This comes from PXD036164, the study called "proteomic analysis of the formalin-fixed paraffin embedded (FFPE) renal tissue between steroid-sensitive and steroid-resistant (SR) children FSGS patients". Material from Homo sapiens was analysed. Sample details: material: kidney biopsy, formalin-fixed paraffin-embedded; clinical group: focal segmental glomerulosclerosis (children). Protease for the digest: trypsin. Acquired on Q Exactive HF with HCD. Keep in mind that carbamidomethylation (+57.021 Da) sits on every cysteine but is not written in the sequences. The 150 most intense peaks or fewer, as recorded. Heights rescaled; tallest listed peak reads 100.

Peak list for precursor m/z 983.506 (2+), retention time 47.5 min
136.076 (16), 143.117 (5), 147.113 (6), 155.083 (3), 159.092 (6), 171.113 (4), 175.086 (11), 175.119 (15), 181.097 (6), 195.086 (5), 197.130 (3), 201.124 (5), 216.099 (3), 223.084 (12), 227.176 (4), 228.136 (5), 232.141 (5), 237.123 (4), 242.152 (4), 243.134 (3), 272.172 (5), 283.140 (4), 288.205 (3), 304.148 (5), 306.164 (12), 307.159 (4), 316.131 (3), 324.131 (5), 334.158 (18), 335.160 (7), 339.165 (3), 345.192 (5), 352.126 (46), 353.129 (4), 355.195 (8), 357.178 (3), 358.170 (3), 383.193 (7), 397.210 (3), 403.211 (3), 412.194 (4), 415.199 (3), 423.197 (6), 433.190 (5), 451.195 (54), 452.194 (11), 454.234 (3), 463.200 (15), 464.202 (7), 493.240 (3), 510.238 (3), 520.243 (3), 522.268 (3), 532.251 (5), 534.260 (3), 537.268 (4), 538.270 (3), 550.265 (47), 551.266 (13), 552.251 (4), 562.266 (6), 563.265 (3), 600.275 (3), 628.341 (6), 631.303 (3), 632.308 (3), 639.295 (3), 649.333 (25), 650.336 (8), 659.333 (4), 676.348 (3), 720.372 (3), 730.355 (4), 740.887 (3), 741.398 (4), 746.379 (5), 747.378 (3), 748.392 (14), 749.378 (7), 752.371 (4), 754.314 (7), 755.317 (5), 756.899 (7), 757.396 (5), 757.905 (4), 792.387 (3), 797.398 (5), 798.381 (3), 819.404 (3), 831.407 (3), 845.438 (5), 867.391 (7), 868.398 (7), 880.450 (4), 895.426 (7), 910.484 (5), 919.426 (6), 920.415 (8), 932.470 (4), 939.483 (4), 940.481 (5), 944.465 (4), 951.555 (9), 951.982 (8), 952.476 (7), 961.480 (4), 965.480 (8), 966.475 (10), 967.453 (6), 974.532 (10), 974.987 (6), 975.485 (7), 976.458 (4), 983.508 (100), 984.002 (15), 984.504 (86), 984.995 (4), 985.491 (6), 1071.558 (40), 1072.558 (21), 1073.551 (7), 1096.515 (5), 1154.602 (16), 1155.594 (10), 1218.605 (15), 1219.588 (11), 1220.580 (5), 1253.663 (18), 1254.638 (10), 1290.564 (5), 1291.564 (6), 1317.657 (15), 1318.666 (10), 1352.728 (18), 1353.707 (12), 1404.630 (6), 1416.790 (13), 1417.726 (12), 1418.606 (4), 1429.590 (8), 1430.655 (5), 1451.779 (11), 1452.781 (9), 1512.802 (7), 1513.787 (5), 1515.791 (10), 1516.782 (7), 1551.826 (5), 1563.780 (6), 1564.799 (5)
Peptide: (fo)-GHEVVVVM(ox)PEVSWQLGR
ID confidence: 0.85
Matched intensity: 37%
Bonds covered: 9 of 16
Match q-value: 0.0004
Order not shown by the fragments: G1-H2, P9-L15
Ion assignments: 175.119 [y(1)] | 232.141 [y(2)] | 1071.558 [y(9)] | 1218.605 [y(10)] | 1317.657 [y(11)] | 659.333 [y(11)++] | 1515.791 [y(13)] | 223.084 [b(2)] | 352.126 [b(3)] | 451.195 [b(4)] | 550.265 [b(5)] | 649.333 [b(6)] | 748.392 [b(7)] | 895.426 [b(8)] | 1154.602 [y(10)-CH4SO] | 1253.663 [y(11)-CH4SO] | 1352.728 [y(12)-CH4SO] | 932.470 [y(16)-NH3++] | 433.190 [b(4)-H2O] | 532.251 [b(5)-H2O] | 195.086 [a(2)] | 324.131 [a(3)] | 423.197 [a(4)] | 522.268 [a(5)] | 974.987 [precursor-NH3++] | 159.092 [imm W] | 353.129 [b(3) M+1] | 452.194 [b(4) M+1] | 551.266 [b(5) M+1] | 650.336 [b(6) M+1] | 975.485 [precursor-NH3++ M+1] | 1072.558 [y(9) M+1] | 1318.666 [y(11) M+1] | 1516.782 [y(13) M+1]